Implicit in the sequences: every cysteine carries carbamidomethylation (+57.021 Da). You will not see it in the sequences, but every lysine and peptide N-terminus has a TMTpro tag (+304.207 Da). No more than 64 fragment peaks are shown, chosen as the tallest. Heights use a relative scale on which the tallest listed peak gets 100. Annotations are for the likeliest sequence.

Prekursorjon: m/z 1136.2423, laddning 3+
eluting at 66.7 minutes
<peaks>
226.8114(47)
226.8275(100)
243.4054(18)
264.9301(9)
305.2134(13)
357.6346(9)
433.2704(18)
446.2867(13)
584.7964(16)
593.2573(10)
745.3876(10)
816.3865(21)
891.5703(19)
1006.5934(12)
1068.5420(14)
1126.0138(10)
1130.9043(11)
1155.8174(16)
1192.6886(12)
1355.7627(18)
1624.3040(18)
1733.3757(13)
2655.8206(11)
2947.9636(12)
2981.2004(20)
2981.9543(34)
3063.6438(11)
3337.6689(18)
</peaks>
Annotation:
y5+	891.5703
y5++	446.2867
y6+ +D	1006.5934
y8+ +SV	1192.6886
y9+ +Y	1355.7627
b1+ +Q	433.2704
intact tag	305.2134
Potential peptides:
* QFNTGSQTADNYYASVYSVDQGVKR | tentative, 60%
Precursor neutral mass: 3405.705 Da

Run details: Digestion enzyme: trypsin. The mass spectrometer used for acquisition was Orbitrap Fusion Lumos.